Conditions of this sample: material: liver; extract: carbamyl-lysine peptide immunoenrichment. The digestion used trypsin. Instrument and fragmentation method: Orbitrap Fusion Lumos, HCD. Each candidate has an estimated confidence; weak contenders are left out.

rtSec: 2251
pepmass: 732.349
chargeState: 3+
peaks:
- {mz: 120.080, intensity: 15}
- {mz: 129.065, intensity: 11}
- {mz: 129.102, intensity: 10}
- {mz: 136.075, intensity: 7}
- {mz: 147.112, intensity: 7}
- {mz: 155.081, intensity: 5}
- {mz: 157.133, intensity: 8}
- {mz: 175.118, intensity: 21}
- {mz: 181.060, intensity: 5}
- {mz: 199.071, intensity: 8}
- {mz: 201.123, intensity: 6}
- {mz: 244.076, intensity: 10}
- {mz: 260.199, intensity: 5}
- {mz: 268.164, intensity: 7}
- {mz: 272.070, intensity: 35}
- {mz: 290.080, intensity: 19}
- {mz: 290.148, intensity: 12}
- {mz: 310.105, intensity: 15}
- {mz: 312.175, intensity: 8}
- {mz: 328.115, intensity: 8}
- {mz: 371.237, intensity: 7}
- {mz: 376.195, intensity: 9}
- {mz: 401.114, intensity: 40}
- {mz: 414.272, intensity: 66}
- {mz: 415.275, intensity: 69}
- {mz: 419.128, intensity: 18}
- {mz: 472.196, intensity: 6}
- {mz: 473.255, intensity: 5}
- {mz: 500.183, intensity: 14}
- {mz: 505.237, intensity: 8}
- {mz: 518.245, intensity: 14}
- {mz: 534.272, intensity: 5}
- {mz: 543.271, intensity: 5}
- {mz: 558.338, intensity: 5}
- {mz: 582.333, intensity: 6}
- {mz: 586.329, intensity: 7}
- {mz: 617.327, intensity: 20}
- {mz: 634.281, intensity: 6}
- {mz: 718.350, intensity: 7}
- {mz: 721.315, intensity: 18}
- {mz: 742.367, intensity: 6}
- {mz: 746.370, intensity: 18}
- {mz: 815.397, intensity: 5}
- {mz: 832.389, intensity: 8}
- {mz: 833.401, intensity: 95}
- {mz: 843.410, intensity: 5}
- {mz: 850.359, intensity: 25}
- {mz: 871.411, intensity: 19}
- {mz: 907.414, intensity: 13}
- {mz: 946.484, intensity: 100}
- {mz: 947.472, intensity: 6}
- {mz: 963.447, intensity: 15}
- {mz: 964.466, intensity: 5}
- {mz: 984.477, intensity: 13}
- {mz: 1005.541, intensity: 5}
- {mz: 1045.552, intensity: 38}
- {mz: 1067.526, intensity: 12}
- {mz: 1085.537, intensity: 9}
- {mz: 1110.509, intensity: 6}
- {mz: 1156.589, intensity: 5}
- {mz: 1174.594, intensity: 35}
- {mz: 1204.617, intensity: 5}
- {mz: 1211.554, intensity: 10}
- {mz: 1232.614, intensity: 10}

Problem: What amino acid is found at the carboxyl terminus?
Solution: R, that is, arginine.

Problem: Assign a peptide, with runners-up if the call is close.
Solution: RLTPNC[+57.0215]EITFIESEEGSGR
Est. probability: 0.99

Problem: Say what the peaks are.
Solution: 175.12 (y1), 376.20 (y4), 505.24 (y5), 634.28 (y6), 721.32 (y7), 850.36 (y8), 963.45 (y9), 1110.51 (y10), 1211.55 (y11), 371.24 (b3), 582.33 (b5), 742.37 (b6), 871.41 (b7), 984.48 (b8), 1085.54 (b9), 543.27 (b9(2+)), 1232.61 (b10), 718.35 (y13-H2O(2+)), 1067.53 (b9-H2O), 534.27 (b9-H2O(2+)), 843.41 (a7), 1204.62 (a10), 120.08 (F immonium)